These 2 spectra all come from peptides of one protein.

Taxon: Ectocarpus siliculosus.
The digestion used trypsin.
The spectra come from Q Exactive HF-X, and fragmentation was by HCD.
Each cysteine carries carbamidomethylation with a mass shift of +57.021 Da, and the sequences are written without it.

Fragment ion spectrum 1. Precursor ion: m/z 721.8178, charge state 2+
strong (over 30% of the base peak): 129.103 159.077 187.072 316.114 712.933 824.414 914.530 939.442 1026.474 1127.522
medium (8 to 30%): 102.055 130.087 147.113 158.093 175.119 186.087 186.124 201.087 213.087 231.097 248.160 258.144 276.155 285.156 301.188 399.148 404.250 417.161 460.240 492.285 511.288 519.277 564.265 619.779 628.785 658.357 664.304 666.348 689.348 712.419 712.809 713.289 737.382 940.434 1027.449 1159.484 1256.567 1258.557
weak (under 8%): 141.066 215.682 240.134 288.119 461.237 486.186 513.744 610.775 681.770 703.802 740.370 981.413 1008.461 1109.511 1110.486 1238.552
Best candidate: DAETSDSAFDKEK
Reliability: 0.99
Next best: none
Assignments: 102.055 [Imm-E], 129.103 [y_1-H2O], 130.087 [y_1-NH3], 147.113 [y_1], 159.077 [a_2], 187.072 [b_2], 201.087 [int(AE)], 213.087 [int(ET-H2O)], 231.097 [int(ET)], 258.144 [y_2-H2O], 276.155 [y_2], 288.119 [a_3], 316.114 [b_3], 399.148 [b_4-H2O], 404.250 [y_3], 417.161 [b_4], 486.186 [b_5-H2O], 513.744 [y_9++], 519.277 [y_4], 564.265 [y_10++], 619.779 [y_11-H2O++], 628.785 [y_11++], 664.304 [y_12++], 666.348 [y_5], 712.809 [precursor-H2O++], 737.382 [y_6], 824.414 [y_7], 939.442 [y_8], 1008.461 [y_9-H2O], 1026.474 [y_9], 1109.511 [y_10-H2O], 1110.486 [y_10-NH3], 1127.522 [y_10], 1238.552 [y_11-H2O], 1256.567 [y_11]

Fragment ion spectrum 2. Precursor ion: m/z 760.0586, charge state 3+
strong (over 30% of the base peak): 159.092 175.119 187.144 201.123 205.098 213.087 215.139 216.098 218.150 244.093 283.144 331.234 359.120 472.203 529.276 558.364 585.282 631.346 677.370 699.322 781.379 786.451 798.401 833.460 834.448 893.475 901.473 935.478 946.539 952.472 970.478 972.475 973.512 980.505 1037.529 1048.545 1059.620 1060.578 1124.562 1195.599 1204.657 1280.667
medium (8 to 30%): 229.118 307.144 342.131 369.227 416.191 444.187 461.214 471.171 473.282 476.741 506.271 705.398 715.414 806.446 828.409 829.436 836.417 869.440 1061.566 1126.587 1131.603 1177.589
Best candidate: NEDLLNVATIASGSSTM(ox)GGIIAK
Reliability: 0.99
Next best: none
Assignments: 187.144 [int(TI-CO)], 201.123 [y_2-NH3], 215.139 [int(TI)], 216.098 [a_2], 218.150 [y_2], 229.118 [int(DL)], 244.093 [b_2], 331.234 [y_3], 359.120 [b_3], 472.203 [b_4], 558.364 [y_6], 585.282 [b_5], 699.322 [b_6], 705.398 [y_7], 781.379 [b_7-NH3], 798.401 [b_7], 806.446 [y_8], 869.440 [b_8], 893.475 [y_9], 952.472 [b_9-H2O], 970.478 [b_9], 980.505 [y_10], 1037.529 [y_11], 1124.562 [y_12], 1131.603 [y_13-CH4SO], 1177.589 [y_13-H2O], 1195.599 [y_13]

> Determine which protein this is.
Chaperonin cpn60 (CPN, D7FM88).

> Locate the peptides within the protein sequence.
NEDLLNVATIASGSSTMGGIIAK (214-236), DAETSDSAFDKEK (424-436).

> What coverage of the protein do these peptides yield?
Coverage = 36/620 residues = 6%.